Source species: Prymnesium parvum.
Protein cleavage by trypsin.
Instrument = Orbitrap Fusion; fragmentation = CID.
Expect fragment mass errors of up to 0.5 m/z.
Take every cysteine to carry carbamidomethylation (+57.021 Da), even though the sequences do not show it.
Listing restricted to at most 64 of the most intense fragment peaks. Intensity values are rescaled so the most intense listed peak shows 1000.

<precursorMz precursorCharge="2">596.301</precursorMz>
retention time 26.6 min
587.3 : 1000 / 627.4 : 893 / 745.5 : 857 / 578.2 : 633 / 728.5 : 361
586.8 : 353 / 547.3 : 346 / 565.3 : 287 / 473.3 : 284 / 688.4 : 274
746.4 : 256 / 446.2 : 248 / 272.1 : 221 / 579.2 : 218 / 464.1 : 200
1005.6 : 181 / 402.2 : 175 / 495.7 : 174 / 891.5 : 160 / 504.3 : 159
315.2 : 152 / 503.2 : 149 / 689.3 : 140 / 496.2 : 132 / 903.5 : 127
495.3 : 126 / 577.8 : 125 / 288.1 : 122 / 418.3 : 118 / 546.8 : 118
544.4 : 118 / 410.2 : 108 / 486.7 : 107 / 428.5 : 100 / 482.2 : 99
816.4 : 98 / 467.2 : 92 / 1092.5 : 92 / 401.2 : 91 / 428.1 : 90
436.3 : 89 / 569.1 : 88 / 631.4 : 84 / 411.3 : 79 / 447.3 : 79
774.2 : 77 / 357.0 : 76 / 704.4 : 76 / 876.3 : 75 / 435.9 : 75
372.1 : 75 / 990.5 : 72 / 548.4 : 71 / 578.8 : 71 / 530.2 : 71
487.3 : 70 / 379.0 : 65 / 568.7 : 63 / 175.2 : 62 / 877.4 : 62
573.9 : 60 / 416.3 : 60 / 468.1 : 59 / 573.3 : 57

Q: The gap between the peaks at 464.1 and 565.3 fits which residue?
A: The residue matching the gap of 101.2 is threonine (T), residue mass 101.0.

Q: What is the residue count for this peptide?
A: Peptide length = 12 residues.

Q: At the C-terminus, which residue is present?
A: K, lysine.

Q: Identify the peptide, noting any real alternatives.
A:
#1 VSNYTPGASPAK - near certain

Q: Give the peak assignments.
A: {"y3": 315.2, "y4": 402.2, "a4": 436.3, "b4-H2O or y9 2+": 446.2, "b4": 464.1, "y5": 473.3, "y10 2+": 503.2, "y6": 530.2, "y11 2+": 546.8, "b5": 565.3, "p-H2O 2+": 587.3, "y7": 627.4, "y8": 728.5, "b9": 877.4, "y9": 891.5, "y10": 1005.6, "y11": 1092.5}

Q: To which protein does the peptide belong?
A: Uncharacterized protein (AB1Y20_007801, A0AB34IUW3), residues 234 to 245.